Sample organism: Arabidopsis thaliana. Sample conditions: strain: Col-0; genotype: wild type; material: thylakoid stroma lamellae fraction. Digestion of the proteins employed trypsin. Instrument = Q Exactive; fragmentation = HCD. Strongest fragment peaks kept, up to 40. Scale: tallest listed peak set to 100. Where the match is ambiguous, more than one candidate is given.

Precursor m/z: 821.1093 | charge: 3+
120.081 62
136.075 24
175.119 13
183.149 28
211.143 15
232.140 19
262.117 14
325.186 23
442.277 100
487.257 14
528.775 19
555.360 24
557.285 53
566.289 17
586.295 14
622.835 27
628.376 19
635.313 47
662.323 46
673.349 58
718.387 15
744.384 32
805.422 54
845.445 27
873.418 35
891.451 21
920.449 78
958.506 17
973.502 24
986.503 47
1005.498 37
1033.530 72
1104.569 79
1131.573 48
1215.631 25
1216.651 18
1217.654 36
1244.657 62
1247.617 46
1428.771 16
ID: RSVYEPLQTGLIAIDSM[+31.9898]IPIGR 90%
Modified residues: dioxidation on M17
Molecular formula: C108H181N29O34S
Error: +0.6 ppm
Backbone bonds with an ion: 14 of 21
From protein: ATP synthase subunit alpha, chloroplastic (atpA, P56757)
Organism: Arabidopsis thaliana
Observed mass: 2460.306 Da
Fragment matches: y1 = 175.119; y2 = 232.140; y4 = 442.277; y5 = 555.360; y6 = 718.387; y7 = 805.422; y8 = 920.449; y9 = 1033.530; y10 = 1104.569; y11 = 1217.654; b5 = 635.313; b7 = 845.445; b8 = 973.502; b8^2 = 487.257; b10 = 1131.573; b10^2 = 566.289; b11 = 1244.657; b11^2 = 622.835; b13 = 1428.771; b9-H2O^2 = 528.775; b10-H2O^2 = 557.285; internal-PL-CO = 183.149; internal-PL = 211.143; imm. Y = 136.075